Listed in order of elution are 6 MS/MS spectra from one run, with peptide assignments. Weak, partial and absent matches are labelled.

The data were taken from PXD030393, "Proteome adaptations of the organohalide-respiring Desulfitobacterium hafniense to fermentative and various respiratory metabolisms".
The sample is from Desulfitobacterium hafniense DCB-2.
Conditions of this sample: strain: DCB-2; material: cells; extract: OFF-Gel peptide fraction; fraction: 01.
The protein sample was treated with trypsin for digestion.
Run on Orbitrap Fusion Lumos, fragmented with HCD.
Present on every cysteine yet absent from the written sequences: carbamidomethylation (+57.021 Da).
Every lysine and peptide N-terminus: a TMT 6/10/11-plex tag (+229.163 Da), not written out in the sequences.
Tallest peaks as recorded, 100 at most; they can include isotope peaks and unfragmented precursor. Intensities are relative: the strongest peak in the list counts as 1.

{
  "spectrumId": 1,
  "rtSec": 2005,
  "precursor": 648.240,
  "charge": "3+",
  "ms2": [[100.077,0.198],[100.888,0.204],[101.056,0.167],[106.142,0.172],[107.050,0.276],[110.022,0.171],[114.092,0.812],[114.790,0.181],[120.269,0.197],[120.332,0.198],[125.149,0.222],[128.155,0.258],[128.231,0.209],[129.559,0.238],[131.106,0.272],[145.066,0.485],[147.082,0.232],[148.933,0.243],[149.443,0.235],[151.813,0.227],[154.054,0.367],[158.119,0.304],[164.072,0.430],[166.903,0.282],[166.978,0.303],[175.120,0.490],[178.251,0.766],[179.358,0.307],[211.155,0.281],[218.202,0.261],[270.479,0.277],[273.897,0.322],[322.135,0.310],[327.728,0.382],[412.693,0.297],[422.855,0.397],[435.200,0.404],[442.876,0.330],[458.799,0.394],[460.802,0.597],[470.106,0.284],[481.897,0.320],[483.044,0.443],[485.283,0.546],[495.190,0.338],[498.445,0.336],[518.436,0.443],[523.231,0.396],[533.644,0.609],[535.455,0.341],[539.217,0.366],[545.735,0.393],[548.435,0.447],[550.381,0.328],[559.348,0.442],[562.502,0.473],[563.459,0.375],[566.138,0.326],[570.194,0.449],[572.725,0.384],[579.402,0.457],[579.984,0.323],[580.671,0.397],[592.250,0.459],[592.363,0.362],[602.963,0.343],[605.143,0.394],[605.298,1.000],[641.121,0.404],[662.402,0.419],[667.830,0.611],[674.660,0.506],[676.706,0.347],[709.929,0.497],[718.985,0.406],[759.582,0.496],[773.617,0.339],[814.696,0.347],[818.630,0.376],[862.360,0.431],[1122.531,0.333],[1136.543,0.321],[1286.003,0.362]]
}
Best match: unidentified

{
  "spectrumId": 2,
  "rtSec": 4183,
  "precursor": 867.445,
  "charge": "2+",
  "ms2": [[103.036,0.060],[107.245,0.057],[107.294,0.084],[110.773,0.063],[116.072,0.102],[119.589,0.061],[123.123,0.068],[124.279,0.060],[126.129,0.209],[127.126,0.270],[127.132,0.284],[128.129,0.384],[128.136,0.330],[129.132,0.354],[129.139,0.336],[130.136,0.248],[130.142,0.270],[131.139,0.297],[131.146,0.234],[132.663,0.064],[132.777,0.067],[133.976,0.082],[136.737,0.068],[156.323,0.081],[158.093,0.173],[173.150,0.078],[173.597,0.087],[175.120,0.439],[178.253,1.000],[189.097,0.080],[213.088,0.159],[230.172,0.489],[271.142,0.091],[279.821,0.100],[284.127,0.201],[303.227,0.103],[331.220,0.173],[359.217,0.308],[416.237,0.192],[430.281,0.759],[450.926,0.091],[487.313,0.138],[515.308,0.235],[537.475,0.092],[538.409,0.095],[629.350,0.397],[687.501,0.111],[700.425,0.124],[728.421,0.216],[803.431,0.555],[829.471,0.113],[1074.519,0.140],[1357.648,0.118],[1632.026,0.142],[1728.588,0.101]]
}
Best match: not identified

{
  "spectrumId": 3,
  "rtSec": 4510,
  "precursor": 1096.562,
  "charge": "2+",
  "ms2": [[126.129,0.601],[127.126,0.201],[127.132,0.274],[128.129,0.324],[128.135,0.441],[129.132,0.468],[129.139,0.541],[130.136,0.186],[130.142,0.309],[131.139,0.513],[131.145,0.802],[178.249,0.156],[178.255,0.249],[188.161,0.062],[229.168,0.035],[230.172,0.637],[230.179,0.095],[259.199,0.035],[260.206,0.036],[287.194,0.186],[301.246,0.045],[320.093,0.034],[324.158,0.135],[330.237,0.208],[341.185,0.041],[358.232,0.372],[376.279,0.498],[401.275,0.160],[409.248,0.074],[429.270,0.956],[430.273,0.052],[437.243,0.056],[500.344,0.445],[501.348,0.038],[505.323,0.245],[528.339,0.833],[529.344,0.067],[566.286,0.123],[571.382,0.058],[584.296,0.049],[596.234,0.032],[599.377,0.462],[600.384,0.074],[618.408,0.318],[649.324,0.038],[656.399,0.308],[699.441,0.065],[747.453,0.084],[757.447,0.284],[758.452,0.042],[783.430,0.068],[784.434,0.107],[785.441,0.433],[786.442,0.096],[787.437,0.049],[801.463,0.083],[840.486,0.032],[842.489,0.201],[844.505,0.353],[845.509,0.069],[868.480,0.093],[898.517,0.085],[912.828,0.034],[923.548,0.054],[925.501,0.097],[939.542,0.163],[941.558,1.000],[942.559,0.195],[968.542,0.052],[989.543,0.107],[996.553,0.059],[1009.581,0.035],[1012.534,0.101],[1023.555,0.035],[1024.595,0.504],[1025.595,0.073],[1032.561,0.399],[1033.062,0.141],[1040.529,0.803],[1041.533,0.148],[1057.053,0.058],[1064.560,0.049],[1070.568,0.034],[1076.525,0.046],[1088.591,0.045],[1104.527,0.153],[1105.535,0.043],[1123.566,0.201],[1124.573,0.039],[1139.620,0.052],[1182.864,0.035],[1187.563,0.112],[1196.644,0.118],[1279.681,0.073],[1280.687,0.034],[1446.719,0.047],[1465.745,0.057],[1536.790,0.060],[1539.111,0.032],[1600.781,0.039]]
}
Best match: GAAVAGEM[Oxidation]GDM[Oxidation]PPELEK
Confidence: near certain
Explained intensity: 82%; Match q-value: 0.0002
Identified fragments: reporter ion 126.129; reporter ion 127.126; reporter ion 127.132; reporter ion 128.129; reporter ion 128.135; reporter ion 129.132; reporter ion 129.139; reporter ion 130.136; reporter ion 130.142; reporter ion 131.139; reporter ion 131.145; tag ion 230.172; a1 259.199; b1 287.194; int. M[Oxidation]GD 320.093; int. PPE 324.158; a2 330.237; b2 358.232; y1 376.279; a3 401.275; b3 429.270; b3 isotope 430.273; int. PPEL 437.243; a4 500.344; a4 isotope 501.348; y2 505.323; b4 528.339; b4 isotope 529.344; int. PPELE 566.286; a5 571.382; b5 599.377; b5 isotope 600.384; y3 618.408; b6 656.399; y4 747.453; a7 757.447; a7 isotope 758.452; b7 785.441; b7 isotope 786.442; y5 844.505; y5 isotope 845.509; b8-CH4SO 868.480; y6-H2O 923.548; b9-CH4SO 925.501; y6 941.558; y6 isotope 942.559; y7-CH4SO 1024.595; y7-CH4SO isotope 1025.595; b10-CH4SO 1040.529; b10-CH4SO isotope 1041.533; precursor-CH4SO++ 1064.560; y7 1088.591; b10 1104.527; b10 isotope 1105.535; y8-CH4SO 1139.620; b11-CH4SO 1187.563; y9-CH4SO 1196.644; y13-CH4SO 1600.781

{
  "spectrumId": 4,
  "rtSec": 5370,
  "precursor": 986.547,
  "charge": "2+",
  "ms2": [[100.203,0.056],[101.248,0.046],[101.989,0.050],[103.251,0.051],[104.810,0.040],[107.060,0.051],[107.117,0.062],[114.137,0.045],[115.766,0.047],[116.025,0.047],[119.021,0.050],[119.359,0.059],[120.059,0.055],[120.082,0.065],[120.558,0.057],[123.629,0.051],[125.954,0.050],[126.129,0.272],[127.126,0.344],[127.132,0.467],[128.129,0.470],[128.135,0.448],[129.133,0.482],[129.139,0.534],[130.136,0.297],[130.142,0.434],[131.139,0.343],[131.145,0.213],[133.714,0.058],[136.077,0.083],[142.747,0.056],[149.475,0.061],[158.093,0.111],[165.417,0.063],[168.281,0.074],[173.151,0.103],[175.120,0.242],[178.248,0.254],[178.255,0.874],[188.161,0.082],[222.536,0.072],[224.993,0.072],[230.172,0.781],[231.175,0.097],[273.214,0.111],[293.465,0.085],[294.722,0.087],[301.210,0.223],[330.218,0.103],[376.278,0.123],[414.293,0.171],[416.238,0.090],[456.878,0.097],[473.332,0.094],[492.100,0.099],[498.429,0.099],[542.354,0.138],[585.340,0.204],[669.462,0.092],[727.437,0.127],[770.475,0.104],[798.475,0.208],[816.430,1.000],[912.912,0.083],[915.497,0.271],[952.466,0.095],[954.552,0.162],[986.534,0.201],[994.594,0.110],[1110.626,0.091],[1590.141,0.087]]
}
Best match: ALQQGAPVITDVEM[Oxidation]VR
Confidence: very likely
Explained intensity: 57%; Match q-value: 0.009
Identified fragments: reporter ion 126.129; reporter ion 127.126; reporter ion 127.132; reporter ion 128.129; reporter ion 128.135; reporter ion 129.133; reporter ion 129.139; reporter ion 130.136; reporter ion 130.142; reporter ion 131.139; reporter ion 131.145; y1-NH3 158.093; y1 175.120; tag ion 230.172; tag ion isotope 231.175; a1 273.214; b1 301.210; b2 414.293; b3 542.354; y5-CH4SO 585.340; b5 727.437; a6 770.475; b6 798.475; precursor-CH4SO++ 954.552; b8 994.594; y10-CH4SO 1110.626

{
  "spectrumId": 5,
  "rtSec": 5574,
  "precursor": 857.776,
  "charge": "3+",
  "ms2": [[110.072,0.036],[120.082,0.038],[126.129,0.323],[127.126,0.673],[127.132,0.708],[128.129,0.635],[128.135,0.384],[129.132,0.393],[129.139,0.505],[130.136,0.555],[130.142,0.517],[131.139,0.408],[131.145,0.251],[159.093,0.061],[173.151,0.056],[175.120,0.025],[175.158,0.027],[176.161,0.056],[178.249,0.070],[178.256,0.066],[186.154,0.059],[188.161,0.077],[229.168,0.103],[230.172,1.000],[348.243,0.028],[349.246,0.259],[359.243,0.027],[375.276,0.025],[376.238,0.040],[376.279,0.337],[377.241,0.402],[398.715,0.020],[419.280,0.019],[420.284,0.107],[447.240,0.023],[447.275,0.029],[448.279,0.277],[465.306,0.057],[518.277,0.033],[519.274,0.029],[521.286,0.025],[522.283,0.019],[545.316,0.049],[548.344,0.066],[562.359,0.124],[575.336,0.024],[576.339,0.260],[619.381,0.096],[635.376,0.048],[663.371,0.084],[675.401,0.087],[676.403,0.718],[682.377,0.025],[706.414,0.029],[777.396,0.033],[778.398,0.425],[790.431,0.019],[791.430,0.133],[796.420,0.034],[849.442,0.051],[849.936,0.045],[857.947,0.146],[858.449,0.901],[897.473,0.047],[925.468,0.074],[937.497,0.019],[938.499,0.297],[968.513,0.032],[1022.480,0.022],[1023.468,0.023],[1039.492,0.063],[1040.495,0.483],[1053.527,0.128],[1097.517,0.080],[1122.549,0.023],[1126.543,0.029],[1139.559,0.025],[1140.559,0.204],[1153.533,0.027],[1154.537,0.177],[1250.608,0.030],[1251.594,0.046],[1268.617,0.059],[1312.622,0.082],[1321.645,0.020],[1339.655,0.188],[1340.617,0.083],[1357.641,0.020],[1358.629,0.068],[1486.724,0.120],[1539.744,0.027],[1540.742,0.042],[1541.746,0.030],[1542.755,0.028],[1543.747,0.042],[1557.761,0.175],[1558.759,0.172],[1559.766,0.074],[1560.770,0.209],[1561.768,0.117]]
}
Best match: SVEHNPTSEM[Oxidation]GLALSEVADLAR
Confidence: long shot
Identified fragments: H immonium 110.072; reporter ion 126.129; reporter ion 127.126; reporter ion 127.132; reporter ion 128.129; reporter ion 128.135; reporter ion 129.132; reporter ion 129.139; reporter ion 130.136; reporter ion 130.142; reporter ion 131.139; reporter ion 131.145; y1 175.120; tag ion 230.172; y3 359.243; b5++ 398.715; b6++ 447.240; b3 545.316; b4 682.377; b5 796.420; b10-NH3 1340.617; b10 1357.641; y15-NH3 1560.770; y15-NH3 isotope 1561.768

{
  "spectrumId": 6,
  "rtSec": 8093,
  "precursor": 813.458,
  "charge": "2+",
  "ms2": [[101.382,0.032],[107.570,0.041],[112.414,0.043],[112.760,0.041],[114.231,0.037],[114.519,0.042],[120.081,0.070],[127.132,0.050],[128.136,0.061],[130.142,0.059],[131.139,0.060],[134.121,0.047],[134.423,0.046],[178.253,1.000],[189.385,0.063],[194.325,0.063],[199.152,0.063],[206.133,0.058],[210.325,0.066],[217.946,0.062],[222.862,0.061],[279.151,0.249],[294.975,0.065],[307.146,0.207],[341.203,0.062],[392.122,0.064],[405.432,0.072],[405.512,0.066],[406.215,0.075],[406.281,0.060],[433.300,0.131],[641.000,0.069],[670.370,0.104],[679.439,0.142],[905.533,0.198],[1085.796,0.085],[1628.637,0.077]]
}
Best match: unknown